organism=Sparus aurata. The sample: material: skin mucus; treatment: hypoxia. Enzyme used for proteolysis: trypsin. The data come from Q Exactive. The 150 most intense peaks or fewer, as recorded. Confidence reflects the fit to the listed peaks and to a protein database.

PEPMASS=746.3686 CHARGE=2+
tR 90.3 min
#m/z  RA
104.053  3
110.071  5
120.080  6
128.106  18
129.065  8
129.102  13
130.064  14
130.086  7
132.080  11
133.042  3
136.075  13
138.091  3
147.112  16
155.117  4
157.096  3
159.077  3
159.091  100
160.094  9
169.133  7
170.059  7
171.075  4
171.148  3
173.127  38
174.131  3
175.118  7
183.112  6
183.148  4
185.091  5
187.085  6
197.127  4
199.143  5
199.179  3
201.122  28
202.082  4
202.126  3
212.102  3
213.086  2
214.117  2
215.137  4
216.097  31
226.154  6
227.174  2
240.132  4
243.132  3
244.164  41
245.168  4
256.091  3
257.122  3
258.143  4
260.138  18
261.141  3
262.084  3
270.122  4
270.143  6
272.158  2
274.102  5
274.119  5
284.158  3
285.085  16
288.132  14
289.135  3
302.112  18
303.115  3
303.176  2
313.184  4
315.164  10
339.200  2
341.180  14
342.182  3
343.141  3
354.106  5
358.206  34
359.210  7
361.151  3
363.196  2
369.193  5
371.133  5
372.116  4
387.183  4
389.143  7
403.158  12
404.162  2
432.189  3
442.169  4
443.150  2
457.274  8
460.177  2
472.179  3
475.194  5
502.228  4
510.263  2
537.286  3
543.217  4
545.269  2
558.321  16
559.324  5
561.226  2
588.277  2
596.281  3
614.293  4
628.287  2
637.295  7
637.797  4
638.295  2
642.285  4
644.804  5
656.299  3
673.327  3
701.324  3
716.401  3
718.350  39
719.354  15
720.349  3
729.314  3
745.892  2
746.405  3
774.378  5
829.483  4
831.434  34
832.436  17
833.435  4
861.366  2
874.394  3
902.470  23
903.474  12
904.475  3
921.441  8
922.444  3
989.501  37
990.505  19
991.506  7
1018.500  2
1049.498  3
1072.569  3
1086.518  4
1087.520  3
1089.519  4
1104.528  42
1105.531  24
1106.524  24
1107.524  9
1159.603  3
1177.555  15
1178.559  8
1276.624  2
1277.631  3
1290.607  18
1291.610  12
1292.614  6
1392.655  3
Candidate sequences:
#1 VTWDSALC(cam)TVNPK picked at isotope +1 - 90%
Modified residues: carbamidomethylation on C8
Chemical formula: C65H103N17O21S
Calculated mass: 1489.7235 Da
Explained intensity: 67%
Cleavages seen: 11 of 12
Observed mass: 1490.723 Da (M+1 peak)
Fragment assignments: 129.102 [y1-H2O] | 130.086 [y1-NH3] | 133.042 [imm(C(cam))] | 147.112 [y1] | 159.077 [int. SA] | 159.091 [imm(W)] | 160.094 [imm(W) isotope] | 173.127 [a2] | 174.131 [a2 isotope] | 183.112 [b2-H2O] | 201.122 [b2] | 202.126 [b2 isotope] | 212.102 [int. NP] | 214.117 [int. VN] | 226.154 [y2-H2O] | 244.164 [y2] | 245.168 [y2 isotope] | 256.091 [int. DSA-H2O] | 260.138 [int. TW-CO] | 261.141 [int. TW-CO isotope] | 262.084 [int. C(cam)T] | 270.122 [int. TW-H2O] | 272.158 [int. SAL] | 274.102 [int. DSA] | 274.119 [int. LC(cam)] | 288.132 [int. TW] | 289.135 [int. TW isotope] | 302.112 [int. WD] | 303.115 [int. WD isotope] | 341.180 [y3-NH3] | 342.182 [y3-NH3 isotope] | 343.141 [int. C(cam)TV-H2O] | 358.206 [y3] | 359.210 [y3 isotope] | 361.151 [int. C(cam)TV] | 369.193 [b3-H2O] | 371.133 [int. WDS-H2O] | 387.183 [int. DSAL] | 389.143 [int. WDS] | 403.158 [int. TWD] | 404.162 [int. TWD isotope] | 432.189 [int. SALC(cam)] | 457.274 [y4] | 460.177 [int. WDSA] | 475.194 [int. C(cam)TVN] | 502.228 [b4] | 558.321 [y5] | 559.324 [y5 isotope] | 637.295 [y11-NH3 2+] | 637.797 [y11-NH3 2+ isotope] | 638.295 [y11-NH3 2+ 2nd isotope] | 642.285 [b6-H2O] | 701.324 [y6-NH3] | 718.350 [y6] | 719.354 [y6 isotope] | 831.434 [y7] | 832.436 [y7 isotope] | 833.435 [y7 2nd isotope] | 902.470 [y8] | 903.474 [y8 isotope] | 904.475 [y8 2nd isotope] | 989.501 [y9] | 990.505 [y9 isotope] | 991.506 [y9 2nd isotope] | 1086.518 [y10-H2O] | 1087.520 [y10-H2O isotope] | 1104.528 [y10] | 1105.531 [y10 isotope] | 1290.607 [y11] | 1291.610 [y11 isotope] | 1292.614 [y11 2nd isotope]
Probable second peptide in the scan: TNVAGQFTYFSTR (2+), giving 175.118 [y1] | 216.097 [b2] | 315.164 [b3] | 363.196 [y3] | 510.263 [y4] | 673.327 [y5] | 774.378 [y6] | 921.441 [y7] | 1049.498 [y8] | 1106.524 [y9] | 1177.555 [y10] | 1276.624 [y11]